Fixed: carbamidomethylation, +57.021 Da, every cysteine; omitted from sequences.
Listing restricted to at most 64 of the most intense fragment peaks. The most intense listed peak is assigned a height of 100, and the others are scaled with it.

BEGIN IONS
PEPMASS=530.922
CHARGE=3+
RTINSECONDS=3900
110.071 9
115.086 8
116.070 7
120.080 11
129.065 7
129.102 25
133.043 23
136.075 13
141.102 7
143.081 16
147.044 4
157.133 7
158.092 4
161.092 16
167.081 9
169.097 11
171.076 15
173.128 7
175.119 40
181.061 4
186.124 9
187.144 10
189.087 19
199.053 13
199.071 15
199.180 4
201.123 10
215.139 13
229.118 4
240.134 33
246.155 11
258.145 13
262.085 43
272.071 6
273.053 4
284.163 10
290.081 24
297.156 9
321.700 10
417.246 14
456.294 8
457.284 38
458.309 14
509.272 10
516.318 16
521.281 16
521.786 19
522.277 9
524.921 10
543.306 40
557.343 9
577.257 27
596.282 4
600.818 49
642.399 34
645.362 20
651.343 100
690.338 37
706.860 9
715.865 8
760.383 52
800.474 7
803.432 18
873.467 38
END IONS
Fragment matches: y1 +R (175.12), y4 +ALV (458.31), y8(2+) (457.28), y10(2+) +GD (543.31), y11(2+) +N(+0.98) (600.82), y12(2+) +T (651.34), y13(2+) +E (715.87), b2 +CE (290.08), y1-NH3 (158.09), y13-H2O(2+) (706.86), b2-H2O (272.07), a1 (133.04), a2 (262.09), p-H2O(3+) (524.92)
First choice: CETN(+0.98)GDAIRDALVR
Match confidence: almost certain
Alternatives: none
Share of listed intensity explained: 37%
Protein match: Malonyl CoA-acyl carrier protein transacylase (fabD, Q8X8I7)
Protein positions: 236-249
Protein's organism: Escherichia coli
Order not fixed by the main ion series: G5-D6, A7-D10, A11-V13

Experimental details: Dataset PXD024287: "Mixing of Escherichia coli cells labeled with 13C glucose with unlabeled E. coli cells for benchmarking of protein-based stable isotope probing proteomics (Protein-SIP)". Taxon: Escherichia coli. The sample: strain: K-12; material: cell pellet; medium: M9 minimal medium with glucose. Digestion: trypsin. Fragmentation was carried out by HCD, with Q Exactive Plus as the instrument.